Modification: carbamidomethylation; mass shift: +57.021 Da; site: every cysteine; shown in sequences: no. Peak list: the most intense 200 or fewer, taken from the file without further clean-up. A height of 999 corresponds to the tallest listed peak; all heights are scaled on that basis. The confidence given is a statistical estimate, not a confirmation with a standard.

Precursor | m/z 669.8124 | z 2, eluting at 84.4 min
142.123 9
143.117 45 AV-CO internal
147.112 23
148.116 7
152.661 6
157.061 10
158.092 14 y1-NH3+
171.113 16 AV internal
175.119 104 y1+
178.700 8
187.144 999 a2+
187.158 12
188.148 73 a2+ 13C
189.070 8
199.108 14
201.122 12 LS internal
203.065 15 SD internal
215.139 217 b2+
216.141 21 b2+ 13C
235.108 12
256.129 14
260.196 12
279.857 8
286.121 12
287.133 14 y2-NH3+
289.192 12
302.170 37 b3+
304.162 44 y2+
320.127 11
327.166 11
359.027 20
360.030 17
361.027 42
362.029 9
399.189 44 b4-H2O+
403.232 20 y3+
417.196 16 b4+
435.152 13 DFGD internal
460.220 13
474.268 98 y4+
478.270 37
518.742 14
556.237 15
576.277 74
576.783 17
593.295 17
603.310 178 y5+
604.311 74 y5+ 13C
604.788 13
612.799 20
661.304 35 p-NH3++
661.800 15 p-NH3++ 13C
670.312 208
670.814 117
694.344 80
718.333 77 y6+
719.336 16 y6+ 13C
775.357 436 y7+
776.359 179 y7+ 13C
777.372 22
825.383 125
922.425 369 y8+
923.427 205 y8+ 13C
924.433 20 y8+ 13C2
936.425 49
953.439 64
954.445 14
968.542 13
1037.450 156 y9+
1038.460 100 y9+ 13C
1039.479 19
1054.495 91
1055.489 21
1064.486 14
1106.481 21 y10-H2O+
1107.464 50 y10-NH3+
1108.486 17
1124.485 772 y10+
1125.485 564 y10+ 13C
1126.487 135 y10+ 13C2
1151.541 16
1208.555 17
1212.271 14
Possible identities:
1) TLSDFGDEAVER [confident]
Mods: none
Species: Bdellovibrio bacteriovorus
Neutral mass: 1337.610 Da
Order not shown by the fragments: T1-L2
Likely co-fragmented peptide: MGPTQMTDSMIK, 2+, precursor 670.31. Ions: 147.112: y1+ | 189.070: b2+ | 260.196: y2+ | 286.121: b3+ | 478.270: y4+ | 593.295: y5+ | 694.344: y6+ | 825.383: y7+ | 953.439: y8+ | 1054.495: y9+ | 1151.541: y10+

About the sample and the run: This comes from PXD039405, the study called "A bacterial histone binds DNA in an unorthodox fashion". Sample details: organism: Bdellovibrio bacteriovorus; material: cells; extract: whole cell extract; method: Q Exactive, HCD, 120 min gradient. Proteolysis: trypsin. The technique used to fragment the peptides was HCD.